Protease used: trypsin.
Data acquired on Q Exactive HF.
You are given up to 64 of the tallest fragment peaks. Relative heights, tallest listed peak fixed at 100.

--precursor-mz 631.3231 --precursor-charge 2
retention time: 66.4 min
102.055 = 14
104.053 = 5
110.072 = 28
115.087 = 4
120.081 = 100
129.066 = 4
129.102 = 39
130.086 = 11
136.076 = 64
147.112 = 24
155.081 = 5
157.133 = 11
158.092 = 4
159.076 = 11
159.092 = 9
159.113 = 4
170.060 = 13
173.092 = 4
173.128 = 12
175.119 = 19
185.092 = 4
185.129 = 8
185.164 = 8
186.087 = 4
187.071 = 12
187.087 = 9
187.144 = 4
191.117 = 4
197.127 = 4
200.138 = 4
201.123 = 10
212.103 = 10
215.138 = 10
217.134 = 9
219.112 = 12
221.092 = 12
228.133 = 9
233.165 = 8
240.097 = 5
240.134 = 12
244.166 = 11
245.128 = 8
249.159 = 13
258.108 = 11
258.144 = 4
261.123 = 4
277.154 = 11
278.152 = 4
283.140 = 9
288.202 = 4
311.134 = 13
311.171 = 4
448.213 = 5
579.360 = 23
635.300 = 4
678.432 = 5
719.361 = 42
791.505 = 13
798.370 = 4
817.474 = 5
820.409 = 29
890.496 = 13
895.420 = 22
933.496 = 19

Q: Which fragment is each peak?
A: 175.119 is y1 +R; 719.361 is y5; 820.409 is y6 +T; 933.496 is y7 +L; 187.071 is b2 +EG; 258.108 is b3 +A; 158.092 is y1-NH3; 240.097 is b3-H2O; 311.134 is b4-H2O; 102.055 is a1; 159.076 is a2; 120.081 is immonium F; 159.092 is immonium W

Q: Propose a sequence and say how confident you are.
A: EGAALTPNFWR
Match probability: 99%

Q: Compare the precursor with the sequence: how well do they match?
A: +5.2 ppm, based on a calculated m/z of 631.3198.